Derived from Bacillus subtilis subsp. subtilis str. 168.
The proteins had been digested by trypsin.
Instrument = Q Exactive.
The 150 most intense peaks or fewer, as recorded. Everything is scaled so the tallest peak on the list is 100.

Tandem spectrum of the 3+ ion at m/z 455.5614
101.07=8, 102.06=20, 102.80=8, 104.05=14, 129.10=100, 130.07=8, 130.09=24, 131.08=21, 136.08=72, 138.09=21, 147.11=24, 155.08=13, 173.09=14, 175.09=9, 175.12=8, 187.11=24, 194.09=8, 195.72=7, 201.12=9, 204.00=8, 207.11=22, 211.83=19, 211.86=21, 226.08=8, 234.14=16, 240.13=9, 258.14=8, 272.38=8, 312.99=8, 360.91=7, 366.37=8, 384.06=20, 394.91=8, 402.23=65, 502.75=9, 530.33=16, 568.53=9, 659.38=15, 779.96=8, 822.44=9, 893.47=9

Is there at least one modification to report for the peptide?
Nope.

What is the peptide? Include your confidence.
{"QDVEAYEKPASK": "99%"}

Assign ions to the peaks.
101.07: a1; 102.06: E immonium; 129.10: y1-H2O; 130.09: y1-NH3; 136.08: Y immonium; 147.11: y1; 226.08: b2-H2O; 234.14: y2; 402.23: y4; 502.75: y9-H2O^2; 530.33: y5; 659.38: y6; 822.44: y7; 893.47: y8

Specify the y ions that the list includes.
y1, y2, y4, y5, y6, y7 and y8.